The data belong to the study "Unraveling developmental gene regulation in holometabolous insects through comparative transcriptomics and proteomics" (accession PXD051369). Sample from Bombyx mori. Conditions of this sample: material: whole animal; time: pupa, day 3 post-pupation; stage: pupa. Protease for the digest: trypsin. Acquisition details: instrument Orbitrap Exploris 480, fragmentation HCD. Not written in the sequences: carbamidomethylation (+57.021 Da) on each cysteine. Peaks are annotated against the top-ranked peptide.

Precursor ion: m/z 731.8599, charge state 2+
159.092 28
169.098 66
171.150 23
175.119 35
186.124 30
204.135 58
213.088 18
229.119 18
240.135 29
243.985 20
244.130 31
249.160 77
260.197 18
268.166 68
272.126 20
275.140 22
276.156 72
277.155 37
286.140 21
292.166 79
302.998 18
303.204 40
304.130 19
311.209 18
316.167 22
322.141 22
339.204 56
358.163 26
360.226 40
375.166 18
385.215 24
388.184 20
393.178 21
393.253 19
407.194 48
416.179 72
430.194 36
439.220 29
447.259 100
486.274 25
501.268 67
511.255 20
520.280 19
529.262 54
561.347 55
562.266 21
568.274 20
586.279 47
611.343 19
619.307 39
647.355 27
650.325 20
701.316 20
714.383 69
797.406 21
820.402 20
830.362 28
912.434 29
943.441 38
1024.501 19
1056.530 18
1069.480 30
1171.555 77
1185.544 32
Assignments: y2 +KE = 276.156, y3 +Y = 439.220, y5 +DF = 701.316, y6 +E = 830.362, y7 +I = 943.441, y8 +I = 1056.530, y9 +D = 1171.555, y10 2+ +K = 650.325, b2 +YK = 292.166, b3 +D = 407.194, b4 +I = 520.280, b8 = 1024.501, y4-H2O = 568.274, b2-NH3 = 275.140, internal IED = 358.163
Suggested sequence: YKDIIEDFYKE
Estimated confidence: 0.99
Elemental formula: C69H99N13O22 | Theoretical neutral mass: 1461.7028 Da | Bond coverage: 8 of 10 | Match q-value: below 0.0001 | Residues whose order the peaks leave open: D7-F8, K10-E11